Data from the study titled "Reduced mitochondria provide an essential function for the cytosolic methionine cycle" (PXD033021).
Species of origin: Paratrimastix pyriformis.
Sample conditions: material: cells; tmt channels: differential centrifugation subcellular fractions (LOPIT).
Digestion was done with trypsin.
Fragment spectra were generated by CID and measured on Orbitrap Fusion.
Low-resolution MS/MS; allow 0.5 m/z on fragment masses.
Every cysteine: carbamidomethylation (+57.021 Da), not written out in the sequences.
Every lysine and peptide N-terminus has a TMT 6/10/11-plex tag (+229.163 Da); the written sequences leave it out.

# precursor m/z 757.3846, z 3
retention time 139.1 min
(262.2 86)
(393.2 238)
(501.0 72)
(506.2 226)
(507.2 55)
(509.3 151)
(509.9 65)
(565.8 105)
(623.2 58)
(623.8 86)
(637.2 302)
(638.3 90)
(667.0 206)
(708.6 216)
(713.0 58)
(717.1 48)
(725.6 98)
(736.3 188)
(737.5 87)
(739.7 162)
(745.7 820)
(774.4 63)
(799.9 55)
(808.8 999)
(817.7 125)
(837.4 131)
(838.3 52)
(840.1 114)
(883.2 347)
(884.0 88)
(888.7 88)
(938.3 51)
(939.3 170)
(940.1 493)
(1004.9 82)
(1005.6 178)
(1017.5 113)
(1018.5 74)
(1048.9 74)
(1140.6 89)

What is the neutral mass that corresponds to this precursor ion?
Neutral mass = 3 × (m/z − 1.00728) = 2269.132 Da.

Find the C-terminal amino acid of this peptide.
Arginine (R).

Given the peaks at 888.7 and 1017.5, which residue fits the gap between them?
Difference 128.8, in line with glutamate (E) (residue mass 129.0).

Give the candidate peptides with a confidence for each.
AISSWNELDSTTVMIMSR
Match probability: 0.99
Other candidates: none close

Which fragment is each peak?
mz,ion
808.8,b13-H2O(2+)
883.2,b14(2+)
637.2,y5
393.2,y3
506.2,y4
708.6,b11-H2O(2+)
667.0,b10(2+)
736.3,y6
939.3,b15(2+)
509.3,b7(2+)
837.4,y7
817.7,b13(2+)
1017.5,b7
565.8,b8(2+)
638.3,y5 13C
1140.6,y10
888.7,b6
737.5,y6 13C
262.2,y2
623.8,b9(2+)
1004.9,b16(2+)
1018.5,b7 13C
1048.9,b17(2+)
774.4,b5
507.2,y4 13C
838.3,y7 13C
938.3,y8
717.1,b11(2+)

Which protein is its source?
Uncharacterized protein (PAPYR_3364, A0ABQ8UUE1), residues 63 to 80.